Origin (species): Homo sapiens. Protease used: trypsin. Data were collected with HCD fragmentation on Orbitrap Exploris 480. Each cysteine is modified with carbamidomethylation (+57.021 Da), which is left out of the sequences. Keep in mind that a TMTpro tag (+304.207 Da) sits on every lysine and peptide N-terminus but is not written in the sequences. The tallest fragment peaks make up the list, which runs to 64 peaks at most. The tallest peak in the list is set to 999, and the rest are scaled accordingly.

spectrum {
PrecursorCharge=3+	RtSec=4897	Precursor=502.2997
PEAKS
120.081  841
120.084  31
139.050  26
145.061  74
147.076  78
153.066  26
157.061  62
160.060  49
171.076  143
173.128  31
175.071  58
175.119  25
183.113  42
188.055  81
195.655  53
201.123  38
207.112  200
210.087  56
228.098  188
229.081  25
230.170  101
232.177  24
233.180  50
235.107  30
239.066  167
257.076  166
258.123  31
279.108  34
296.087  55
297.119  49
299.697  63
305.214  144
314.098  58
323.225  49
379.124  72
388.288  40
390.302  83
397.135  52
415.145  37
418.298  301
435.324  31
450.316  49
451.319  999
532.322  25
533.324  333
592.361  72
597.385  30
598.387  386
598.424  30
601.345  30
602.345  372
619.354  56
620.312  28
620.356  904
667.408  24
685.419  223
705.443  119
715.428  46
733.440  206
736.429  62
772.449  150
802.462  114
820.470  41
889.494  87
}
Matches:
- IDSLSSFK - 99%
Mods: only the fixed ones
Formula: C56[13C]14H115N11[15N]4O20
Error: -1.4 ppm
Share of listed intensity explained: 74%
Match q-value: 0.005
Source protein: Collagen alpha-2(VI) chain (COL6A2, P12110)
Protein positions: 681-688
Annotated peaks:
451.319	y1+ +K
598.387	y2+ +F
299.697	y2++
685.419	y3+ +S
772.449	y4+ +S
418.298	b1+ +I
533.324	b2+ +D
620.356	b3+ +S
733.440	b4+ +L
820.470	b5+ +S
667.408	y3-H2O+
602.345	b3-H2O+
715.428	b4-H2O+
802.462	b5-H2O+
889.494	b6-H2O+
390.302	a1+
592.361	a3+
705.443	a4+
147.076	SS-CO internal
157.061	SS-H2O internal
173.128	SL-CO internal
175.071	SS internal
183.113	SL-H2O internal
201.123	SL internal
207.112	SF-CO internal
235.107	SF internal
120.081	imm. F
305.214	tag ion